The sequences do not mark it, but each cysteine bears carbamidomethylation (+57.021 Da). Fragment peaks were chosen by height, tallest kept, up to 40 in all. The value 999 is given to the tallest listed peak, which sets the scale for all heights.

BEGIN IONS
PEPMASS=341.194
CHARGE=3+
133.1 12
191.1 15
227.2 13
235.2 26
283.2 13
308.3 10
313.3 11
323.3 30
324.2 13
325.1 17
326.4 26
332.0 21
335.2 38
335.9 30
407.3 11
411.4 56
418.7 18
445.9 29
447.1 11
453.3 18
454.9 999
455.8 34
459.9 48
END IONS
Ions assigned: 411.4 y6++; 454.9 y7++; 445.9 y7-H2O++
What it could be:
1. ISREEFLK (highly likely)
Calculated monoisotopic mass: 1020.5604 Da | Share of listed intensity explained: 72% | Bond coverage: 2 of 7 | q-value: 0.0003 | Precursor neutral mass: 1020.560 Da | Stretches of unproven order: R3-K8

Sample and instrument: The material is from Magallana gigas. Experimental condition: material: gill mitochondria; extract: phosphoprotein-enriched mitochondrial proteins. Protein cleavage by trypsin. MS2 resolution: low (0.5 m/z tolerance).